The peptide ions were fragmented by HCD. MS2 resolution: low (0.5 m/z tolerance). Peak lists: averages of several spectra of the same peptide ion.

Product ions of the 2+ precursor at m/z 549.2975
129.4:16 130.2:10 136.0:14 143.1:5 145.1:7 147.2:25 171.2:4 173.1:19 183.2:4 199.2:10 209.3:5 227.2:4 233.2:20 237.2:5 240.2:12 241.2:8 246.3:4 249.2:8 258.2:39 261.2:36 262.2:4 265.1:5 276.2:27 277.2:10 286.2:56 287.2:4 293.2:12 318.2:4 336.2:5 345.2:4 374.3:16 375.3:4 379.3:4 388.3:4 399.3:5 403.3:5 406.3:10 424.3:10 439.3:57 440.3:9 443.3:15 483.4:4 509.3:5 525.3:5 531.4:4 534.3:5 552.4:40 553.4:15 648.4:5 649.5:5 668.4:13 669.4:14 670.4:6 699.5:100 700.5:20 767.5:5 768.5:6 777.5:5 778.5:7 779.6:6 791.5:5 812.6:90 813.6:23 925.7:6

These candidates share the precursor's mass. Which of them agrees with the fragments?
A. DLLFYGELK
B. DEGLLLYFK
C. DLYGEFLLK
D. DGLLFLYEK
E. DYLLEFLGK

Answer: D

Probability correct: 0.99
Peak identities: 136.0 = immonium Y, 145.1 = a2+, 147.2 = y1+, 173.1 = b2+, 258.2 = a3+, 276.2 = y2+, 286.2 = b3+, 399.3 = b4+, 439.3 = y3+, 440.3 = y3+ isotope, 534.3 = y4-H2O+, 552.4 = y4+, 553.4 = y4+ isotope, 699.5 = y5+, 700.5 = y5+ isotope, 812.6 = y6+, 813.6 = y6+ isotope, 925.7 = y7+